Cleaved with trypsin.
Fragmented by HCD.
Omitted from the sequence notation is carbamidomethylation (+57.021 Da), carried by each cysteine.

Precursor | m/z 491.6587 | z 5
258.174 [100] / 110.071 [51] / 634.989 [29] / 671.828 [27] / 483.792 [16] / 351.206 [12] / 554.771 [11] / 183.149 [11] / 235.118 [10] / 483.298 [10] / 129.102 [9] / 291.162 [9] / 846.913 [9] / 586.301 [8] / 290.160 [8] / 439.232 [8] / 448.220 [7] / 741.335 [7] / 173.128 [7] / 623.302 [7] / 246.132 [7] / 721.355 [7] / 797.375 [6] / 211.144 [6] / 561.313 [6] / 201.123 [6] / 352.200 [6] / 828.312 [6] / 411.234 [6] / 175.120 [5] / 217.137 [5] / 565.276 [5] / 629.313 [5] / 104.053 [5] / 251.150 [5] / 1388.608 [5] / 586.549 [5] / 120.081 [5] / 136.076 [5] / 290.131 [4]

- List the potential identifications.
  LSTLHPIVNHPHYEDADLRAR
Confidence: confident, 99%

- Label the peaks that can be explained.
  - 175.120: y1
- 258.174: y4²⁺
- 351.206: y6²⁺
- 554.771: y9²⁺
- 623.302: y10²⁺
- 671.828: y11²⁺
- 448.220: y11³⁺
- 797.375: y13²⁺
- 846.913: y14²⁺
- 634.989: y16³⁺
- 201.123: b2
- 173.128: a2
- 183.149: int(PI-CO)
- 211.144: int(PI)
- 235.118: int(HP)
- 251.150: int(LH)
- 352.200: int(TLH)
- 439.232: int(STLH)
- 561.313: int(PIVNH)
- 110.071: immonium H
- 136.076: immonium Y

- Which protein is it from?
  Probable C-mannosyltransferase DPY19L2 (DPY19L2, Q6NUT2), residues 649 to 669.